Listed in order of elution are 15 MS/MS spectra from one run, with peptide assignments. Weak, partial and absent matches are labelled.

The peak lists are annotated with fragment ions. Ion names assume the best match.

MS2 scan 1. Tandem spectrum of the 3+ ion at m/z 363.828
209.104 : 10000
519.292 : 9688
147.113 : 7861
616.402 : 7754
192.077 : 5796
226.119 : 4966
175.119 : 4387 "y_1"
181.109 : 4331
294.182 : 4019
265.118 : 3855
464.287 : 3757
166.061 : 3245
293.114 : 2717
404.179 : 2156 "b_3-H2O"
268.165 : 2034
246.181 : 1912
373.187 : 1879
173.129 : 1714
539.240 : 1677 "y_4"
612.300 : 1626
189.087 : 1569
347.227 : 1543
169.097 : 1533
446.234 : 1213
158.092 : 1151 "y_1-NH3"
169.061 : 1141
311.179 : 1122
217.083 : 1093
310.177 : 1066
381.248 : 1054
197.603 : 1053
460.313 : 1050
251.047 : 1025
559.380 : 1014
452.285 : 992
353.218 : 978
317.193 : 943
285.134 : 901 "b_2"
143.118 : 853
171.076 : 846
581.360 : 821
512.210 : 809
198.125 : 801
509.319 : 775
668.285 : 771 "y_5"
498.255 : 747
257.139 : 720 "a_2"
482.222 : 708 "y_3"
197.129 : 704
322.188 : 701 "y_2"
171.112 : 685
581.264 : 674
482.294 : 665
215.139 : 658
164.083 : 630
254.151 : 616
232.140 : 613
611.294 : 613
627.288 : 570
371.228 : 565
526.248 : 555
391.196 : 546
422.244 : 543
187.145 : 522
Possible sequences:
* HFHEGC[Carbamidomethyl]FR - strong

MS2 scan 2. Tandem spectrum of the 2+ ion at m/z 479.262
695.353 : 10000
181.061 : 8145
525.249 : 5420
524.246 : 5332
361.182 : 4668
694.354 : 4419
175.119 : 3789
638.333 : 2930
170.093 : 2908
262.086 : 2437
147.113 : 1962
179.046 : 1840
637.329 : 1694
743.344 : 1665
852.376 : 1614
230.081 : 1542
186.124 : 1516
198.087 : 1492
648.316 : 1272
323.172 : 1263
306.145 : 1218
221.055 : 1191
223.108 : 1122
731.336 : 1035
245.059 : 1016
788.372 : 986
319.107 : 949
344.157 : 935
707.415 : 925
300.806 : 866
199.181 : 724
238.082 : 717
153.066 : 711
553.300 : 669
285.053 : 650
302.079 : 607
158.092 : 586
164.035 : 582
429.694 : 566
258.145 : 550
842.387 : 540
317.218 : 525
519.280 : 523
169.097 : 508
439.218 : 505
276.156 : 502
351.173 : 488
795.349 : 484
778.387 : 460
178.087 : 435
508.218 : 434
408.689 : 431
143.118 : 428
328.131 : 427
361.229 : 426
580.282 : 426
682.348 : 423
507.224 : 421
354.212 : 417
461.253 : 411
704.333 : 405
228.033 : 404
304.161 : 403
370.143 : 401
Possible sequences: none found
Some peaks fit a peptide that may have been co-isolated: NM[Oxidation]GLYGER, charge 2, m/z 478.22; its peaks: y_1 = 175.119, b_2 = 262.086, y_2 = 304.161, b_3 = 319.107, y_3 = 361.182, y_4 = 524.246, y_5 = 637.329, y_6 = 694.354

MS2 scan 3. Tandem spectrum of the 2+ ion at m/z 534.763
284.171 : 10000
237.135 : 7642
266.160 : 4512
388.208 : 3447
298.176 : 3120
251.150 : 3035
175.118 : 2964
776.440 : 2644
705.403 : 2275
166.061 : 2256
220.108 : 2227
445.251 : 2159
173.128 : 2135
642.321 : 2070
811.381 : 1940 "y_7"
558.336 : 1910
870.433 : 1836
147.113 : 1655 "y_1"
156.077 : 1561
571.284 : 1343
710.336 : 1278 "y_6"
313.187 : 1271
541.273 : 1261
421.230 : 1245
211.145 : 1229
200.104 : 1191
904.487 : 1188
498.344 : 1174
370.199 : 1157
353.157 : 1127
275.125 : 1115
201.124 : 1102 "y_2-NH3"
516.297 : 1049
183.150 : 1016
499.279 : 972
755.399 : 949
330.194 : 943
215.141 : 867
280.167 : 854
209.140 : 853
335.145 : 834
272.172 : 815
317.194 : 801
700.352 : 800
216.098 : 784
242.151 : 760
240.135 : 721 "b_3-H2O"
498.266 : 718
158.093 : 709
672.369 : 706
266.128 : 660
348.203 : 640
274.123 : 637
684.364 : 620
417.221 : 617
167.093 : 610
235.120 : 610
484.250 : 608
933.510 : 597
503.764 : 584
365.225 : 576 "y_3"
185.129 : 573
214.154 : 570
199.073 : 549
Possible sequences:
* GSLTSEEFAK - moderate
Probable second peptide in the scan: TNHPLHQAFLQAAR, charge 3, m/z 535.29; its peaks: y_1 = 175.118, b_2 = 216.098, y_3 = 317.194, b_3 = 353.157, y_4 = 445.251, y_5 = 558.336, b_6 = 700.352, y_6 = 705.403, y_7 = 776.440

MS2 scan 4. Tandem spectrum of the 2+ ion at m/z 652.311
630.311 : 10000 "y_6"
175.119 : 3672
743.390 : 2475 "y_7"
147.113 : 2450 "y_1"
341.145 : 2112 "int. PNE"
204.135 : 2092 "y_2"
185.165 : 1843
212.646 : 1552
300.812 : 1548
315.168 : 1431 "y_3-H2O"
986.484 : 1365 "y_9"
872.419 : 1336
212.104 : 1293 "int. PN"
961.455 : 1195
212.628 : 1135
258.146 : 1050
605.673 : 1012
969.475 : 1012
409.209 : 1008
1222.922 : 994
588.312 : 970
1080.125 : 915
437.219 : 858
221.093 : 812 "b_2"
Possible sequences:
* YGPNELPAEEGK - strong

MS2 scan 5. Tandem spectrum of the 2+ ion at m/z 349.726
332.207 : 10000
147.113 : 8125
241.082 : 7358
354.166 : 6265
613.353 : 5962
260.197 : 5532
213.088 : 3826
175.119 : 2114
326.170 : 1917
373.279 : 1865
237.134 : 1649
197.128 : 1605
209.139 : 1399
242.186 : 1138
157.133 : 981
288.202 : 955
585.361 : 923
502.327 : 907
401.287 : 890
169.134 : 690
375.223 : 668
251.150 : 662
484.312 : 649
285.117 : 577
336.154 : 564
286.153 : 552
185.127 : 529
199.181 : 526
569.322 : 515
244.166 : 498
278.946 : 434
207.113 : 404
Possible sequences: no reliable match

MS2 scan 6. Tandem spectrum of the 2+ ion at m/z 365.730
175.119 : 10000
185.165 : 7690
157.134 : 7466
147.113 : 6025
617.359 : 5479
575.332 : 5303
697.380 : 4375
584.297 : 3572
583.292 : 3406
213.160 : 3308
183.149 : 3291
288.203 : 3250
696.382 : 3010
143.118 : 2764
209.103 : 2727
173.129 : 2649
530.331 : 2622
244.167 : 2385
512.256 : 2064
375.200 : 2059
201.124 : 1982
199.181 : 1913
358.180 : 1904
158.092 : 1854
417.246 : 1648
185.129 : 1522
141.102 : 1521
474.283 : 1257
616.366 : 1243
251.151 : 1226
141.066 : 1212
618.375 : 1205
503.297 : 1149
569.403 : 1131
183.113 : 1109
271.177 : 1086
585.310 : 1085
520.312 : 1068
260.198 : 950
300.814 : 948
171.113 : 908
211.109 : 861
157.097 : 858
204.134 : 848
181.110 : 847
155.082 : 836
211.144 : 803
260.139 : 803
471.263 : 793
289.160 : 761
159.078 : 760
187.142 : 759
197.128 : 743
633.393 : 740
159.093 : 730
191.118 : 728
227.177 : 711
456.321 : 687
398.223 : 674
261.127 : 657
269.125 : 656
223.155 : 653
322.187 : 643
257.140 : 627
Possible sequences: no reliable match

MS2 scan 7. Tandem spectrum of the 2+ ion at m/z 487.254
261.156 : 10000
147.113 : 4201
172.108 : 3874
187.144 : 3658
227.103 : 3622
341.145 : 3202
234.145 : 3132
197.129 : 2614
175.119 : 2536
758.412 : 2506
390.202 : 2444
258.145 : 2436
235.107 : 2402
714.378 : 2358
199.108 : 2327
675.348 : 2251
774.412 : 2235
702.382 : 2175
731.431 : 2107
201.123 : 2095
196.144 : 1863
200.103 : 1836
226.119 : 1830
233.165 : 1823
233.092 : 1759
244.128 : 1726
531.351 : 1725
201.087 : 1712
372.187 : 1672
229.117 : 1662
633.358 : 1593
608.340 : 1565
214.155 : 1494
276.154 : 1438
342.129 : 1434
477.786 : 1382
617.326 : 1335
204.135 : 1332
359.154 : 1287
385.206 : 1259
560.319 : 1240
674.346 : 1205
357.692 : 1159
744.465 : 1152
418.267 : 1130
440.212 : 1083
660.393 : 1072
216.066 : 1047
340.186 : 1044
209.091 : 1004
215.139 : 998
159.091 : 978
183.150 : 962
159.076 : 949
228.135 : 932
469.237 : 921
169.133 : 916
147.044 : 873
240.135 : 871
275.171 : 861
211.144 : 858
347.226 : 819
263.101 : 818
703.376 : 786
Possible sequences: unassigned

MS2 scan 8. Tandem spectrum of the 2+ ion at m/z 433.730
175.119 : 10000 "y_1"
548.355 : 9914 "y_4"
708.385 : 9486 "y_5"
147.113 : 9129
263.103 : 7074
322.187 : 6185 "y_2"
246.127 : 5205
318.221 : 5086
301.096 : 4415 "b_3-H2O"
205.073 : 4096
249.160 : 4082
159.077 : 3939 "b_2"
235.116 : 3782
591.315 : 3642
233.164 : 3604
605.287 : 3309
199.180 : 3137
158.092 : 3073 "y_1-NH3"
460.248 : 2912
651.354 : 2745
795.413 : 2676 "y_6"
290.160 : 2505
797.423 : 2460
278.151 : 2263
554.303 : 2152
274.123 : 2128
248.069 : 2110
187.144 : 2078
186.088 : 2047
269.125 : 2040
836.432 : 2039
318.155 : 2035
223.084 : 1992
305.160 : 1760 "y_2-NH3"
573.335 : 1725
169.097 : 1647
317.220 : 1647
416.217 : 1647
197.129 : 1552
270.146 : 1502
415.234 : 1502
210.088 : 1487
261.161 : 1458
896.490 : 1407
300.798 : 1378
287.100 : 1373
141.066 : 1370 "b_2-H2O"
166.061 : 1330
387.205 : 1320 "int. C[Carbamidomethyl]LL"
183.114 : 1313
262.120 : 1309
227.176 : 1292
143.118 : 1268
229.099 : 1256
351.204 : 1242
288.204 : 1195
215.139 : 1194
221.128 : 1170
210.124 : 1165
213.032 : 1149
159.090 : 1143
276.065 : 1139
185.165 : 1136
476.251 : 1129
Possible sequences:
* ASC[Carbamidomethyl]LLFR - strong

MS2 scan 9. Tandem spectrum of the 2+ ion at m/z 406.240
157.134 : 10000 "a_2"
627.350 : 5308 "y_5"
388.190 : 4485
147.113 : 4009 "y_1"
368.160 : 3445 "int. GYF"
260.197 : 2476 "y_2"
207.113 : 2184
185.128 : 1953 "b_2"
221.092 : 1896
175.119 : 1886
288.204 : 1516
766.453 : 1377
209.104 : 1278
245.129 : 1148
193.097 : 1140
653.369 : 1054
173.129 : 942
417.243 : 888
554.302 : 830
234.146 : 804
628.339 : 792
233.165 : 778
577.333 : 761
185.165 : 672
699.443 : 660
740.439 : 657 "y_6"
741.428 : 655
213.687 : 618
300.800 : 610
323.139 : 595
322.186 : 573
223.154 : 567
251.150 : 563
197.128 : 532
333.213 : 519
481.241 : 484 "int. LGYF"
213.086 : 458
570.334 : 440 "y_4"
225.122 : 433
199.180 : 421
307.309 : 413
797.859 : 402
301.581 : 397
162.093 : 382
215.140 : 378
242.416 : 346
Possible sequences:
* ALGYFLK - moderate

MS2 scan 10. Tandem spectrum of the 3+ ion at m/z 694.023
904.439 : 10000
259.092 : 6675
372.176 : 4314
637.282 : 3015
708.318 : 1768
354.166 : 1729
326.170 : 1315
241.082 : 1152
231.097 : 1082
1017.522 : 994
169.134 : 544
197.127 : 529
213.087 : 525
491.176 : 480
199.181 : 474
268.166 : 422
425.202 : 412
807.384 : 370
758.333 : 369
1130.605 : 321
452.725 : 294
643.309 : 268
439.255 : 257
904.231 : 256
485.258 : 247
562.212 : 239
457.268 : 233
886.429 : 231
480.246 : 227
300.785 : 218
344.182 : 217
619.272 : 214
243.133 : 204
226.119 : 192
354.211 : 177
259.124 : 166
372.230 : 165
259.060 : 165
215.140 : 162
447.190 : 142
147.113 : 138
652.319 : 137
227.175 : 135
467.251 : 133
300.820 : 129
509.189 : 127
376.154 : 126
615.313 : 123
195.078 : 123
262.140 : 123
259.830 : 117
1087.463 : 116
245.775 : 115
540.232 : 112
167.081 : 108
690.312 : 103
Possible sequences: unidentified

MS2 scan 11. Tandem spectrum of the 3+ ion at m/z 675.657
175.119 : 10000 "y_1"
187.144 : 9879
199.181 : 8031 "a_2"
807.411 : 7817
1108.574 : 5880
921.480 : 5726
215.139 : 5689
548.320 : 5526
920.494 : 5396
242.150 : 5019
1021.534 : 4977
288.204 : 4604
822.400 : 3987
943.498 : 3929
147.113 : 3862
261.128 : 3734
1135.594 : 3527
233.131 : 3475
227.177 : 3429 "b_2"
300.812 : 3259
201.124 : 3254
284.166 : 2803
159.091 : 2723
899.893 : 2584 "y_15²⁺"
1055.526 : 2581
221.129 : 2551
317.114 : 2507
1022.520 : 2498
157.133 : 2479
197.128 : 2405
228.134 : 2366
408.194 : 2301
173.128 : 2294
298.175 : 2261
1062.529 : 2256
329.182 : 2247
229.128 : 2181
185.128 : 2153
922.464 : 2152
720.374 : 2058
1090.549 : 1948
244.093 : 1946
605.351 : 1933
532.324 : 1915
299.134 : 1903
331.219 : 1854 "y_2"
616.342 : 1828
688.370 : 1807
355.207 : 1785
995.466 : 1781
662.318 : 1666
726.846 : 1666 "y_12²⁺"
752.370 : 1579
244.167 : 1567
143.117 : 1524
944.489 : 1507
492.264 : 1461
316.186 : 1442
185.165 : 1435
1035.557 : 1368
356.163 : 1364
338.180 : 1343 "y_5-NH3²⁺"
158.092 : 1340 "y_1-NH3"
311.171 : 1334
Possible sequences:
* LLAC[Carbamidomethyl]DGNEIDTMFVDRR - moderate

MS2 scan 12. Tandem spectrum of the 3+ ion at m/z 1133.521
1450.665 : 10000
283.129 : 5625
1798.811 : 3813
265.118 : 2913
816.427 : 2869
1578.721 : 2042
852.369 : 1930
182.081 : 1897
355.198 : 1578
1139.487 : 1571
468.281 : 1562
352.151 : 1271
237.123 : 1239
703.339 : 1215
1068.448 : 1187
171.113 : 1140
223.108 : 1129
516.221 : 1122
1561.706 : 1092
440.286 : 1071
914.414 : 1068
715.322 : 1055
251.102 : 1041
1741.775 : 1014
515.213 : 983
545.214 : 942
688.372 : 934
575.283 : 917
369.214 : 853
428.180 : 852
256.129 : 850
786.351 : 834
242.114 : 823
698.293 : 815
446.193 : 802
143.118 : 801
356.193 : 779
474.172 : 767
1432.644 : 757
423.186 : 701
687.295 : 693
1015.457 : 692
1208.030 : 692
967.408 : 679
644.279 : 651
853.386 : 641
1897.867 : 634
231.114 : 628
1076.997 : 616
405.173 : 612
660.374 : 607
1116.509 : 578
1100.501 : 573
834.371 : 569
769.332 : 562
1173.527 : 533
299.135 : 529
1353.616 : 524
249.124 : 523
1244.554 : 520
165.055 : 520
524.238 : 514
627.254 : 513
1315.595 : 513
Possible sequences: no peptide assigned

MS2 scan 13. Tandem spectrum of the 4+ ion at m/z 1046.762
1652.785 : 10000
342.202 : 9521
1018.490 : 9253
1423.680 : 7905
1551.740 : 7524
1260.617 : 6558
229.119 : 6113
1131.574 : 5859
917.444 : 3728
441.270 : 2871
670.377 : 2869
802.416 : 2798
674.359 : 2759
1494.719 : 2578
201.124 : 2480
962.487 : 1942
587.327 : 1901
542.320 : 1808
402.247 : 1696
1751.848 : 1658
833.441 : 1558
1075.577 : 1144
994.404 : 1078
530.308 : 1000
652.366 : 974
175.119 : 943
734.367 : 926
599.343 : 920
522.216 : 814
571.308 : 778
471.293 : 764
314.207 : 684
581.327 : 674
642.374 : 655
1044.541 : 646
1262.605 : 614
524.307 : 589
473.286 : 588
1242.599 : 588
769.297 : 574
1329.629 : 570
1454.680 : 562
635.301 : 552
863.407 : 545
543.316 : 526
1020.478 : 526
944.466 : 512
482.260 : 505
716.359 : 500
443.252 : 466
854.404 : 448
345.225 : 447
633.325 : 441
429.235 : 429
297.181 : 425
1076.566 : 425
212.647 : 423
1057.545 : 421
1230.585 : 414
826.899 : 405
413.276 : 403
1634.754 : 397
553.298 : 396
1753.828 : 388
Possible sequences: unknown

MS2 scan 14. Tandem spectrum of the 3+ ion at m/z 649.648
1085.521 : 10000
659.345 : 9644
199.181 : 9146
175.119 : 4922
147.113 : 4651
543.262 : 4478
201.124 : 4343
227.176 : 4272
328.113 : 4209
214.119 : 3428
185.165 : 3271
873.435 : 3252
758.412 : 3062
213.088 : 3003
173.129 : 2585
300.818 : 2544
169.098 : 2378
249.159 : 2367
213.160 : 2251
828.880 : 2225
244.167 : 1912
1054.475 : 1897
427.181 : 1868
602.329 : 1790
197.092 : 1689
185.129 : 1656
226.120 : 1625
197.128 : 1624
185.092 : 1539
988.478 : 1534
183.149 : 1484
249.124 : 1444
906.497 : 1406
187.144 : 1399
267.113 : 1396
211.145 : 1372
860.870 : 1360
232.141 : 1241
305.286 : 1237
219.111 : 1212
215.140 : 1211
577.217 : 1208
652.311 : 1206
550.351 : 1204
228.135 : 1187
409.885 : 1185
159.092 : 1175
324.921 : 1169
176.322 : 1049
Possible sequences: no peptide assigned

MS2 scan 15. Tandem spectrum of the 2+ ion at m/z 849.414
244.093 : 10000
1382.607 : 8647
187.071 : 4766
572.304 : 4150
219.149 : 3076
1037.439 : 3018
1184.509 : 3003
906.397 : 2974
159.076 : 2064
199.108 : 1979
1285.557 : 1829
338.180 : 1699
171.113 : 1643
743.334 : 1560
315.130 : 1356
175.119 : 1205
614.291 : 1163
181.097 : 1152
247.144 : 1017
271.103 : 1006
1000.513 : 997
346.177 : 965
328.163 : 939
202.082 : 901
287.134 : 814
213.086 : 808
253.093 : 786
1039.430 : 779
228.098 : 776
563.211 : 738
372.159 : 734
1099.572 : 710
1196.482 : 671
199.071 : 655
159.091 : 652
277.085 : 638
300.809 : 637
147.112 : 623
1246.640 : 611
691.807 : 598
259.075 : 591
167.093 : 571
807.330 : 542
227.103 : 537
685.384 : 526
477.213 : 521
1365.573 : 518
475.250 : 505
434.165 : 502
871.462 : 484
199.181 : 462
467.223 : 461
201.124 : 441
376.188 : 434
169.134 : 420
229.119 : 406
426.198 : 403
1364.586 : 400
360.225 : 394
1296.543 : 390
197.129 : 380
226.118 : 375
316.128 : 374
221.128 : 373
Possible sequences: unknown

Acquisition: The sample originates from Rattus norvegicus. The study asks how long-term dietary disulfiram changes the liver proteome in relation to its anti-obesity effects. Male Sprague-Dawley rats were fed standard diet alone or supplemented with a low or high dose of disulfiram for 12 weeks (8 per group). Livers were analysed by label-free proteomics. Experimental condition: strain: Sprague-Dawley; material: liver; treatment: disulfiram; dose: 100 mg/kg body weight; medium: standard diet; time: 12 weeks. Digested with trypsin. Instrument used: Q Exactive. Fragmentation used: HCD.